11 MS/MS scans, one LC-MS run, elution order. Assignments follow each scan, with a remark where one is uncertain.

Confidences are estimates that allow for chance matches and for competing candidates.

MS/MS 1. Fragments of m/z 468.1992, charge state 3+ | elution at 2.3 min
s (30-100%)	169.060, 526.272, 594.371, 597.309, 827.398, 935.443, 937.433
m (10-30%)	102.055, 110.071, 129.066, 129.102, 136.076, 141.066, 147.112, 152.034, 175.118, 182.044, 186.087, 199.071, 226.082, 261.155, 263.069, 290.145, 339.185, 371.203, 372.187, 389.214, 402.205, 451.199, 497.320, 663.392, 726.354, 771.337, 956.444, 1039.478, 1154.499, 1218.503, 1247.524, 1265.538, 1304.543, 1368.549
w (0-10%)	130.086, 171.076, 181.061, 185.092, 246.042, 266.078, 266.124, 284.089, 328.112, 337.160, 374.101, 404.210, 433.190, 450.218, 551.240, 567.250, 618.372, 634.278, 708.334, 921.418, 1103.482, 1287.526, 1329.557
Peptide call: unknown

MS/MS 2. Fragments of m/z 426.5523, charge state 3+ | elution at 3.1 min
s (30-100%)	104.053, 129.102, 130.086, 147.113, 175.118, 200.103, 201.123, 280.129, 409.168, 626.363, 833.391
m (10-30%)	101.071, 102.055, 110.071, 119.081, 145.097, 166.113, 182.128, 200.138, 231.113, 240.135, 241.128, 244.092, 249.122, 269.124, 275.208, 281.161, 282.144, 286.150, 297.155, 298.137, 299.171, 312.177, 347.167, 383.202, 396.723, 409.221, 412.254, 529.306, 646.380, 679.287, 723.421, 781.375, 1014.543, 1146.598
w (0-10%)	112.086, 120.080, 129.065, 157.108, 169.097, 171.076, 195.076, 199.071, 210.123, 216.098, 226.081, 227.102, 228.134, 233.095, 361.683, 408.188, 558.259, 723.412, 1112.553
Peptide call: MNEEKEELKK
Certainty: more likely than not
Not ruled out: none
Labelled peaks: 102.055 (imm(E)); 104.053 (imm(M)); 129.102 (y1-H2O); 130.086 (y1-NH3); 147.113 (y1); 275.208 (y2); 646.380 (y5); 1014.543 (y8-H2O); 1146.598 (y9)

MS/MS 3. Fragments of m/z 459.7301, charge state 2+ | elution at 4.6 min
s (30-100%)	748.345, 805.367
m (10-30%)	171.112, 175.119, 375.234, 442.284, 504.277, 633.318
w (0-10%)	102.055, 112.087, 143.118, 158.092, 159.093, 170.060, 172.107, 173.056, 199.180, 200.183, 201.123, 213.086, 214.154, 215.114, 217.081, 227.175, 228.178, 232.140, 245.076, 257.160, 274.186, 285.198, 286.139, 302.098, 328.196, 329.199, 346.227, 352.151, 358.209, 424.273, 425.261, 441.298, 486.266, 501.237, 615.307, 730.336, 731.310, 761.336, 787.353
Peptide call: none found

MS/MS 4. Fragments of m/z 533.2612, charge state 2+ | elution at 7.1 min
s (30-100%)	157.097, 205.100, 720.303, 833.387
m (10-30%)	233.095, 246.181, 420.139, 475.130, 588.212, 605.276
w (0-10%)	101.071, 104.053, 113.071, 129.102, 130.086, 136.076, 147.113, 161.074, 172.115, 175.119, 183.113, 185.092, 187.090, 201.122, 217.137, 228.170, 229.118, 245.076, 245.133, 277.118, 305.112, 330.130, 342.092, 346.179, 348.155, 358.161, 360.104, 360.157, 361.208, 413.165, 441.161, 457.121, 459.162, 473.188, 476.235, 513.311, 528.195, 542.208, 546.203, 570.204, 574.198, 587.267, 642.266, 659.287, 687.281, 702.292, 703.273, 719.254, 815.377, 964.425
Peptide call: unidentified

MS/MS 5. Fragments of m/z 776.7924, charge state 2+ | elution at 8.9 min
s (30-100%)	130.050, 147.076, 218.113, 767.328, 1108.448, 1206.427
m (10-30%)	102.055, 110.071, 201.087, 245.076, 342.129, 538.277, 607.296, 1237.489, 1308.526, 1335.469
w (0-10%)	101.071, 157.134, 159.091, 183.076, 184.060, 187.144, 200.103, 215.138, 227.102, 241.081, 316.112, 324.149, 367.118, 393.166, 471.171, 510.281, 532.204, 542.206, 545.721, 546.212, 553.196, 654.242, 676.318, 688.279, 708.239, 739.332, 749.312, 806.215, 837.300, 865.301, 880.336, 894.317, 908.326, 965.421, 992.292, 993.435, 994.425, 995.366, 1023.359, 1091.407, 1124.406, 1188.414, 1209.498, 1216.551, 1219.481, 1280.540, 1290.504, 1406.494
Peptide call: unidentified

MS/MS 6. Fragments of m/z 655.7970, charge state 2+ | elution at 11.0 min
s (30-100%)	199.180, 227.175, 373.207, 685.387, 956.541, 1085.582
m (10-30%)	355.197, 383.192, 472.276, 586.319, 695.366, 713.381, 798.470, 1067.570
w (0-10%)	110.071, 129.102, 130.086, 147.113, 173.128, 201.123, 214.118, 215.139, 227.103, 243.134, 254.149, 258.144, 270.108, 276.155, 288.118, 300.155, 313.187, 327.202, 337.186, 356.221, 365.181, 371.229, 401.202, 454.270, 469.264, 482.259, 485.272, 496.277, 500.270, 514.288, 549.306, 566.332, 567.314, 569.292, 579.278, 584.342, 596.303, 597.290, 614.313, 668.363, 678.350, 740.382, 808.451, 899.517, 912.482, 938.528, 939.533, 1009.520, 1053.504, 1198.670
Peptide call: not identified

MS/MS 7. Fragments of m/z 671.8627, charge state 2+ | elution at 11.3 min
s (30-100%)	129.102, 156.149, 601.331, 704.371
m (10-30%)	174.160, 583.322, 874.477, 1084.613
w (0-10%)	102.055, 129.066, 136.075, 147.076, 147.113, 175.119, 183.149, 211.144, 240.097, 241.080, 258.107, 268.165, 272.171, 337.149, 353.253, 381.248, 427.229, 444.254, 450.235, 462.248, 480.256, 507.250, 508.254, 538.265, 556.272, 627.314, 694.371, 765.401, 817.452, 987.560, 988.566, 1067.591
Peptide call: unknown

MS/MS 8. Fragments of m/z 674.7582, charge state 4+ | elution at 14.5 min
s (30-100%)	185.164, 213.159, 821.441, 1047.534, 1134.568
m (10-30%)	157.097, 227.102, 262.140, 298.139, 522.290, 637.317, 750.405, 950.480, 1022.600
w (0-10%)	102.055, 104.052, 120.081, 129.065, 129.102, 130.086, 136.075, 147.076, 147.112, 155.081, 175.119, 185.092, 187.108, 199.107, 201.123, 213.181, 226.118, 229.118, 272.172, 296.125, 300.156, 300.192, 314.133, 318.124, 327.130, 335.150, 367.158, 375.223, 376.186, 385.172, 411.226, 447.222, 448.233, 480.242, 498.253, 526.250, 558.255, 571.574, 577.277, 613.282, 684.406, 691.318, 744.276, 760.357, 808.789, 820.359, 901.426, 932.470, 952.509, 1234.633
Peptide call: not identified

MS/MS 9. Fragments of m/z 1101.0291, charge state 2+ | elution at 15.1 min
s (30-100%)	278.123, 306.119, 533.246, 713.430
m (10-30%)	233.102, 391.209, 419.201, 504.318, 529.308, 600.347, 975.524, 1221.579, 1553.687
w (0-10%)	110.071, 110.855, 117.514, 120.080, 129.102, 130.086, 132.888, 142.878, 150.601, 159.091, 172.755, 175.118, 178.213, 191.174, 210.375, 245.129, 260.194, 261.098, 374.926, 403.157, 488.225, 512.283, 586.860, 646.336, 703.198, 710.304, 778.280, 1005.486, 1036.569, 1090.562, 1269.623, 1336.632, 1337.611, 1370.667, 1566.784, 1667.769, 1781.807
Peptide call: not identified

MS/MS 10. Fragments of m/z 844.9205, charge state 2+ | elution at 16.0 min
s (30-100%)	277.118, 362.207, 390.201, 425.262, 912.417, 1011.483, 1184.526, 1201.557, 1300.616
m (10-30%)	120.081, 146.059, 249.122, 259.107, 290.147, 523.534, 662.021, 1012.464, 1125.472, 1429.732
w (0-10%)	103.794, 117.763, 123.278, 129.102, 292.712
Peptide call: not identified

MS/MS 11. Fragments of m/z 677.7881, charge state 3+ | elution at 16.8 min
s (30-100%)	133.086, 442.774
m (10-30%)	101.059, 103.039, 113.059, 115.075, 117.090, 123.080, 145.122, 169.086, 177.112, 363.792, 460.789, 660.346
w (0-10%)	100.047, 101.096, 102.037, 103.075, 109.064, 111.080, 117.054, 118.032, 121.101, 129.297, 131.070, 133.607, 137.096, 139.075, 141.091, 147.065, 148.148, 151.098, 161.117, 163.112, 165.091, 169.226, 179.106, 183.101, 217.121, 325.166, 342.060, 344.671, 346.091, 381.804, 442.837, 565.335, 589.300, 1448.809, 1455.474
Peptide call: unassigned

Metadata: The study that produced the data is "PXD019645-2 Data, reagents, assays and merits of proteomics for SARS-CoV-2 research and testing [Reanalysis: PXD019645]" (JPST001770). Digestion was done with trypsin. The data come from Orbitrap Fusion Lumos.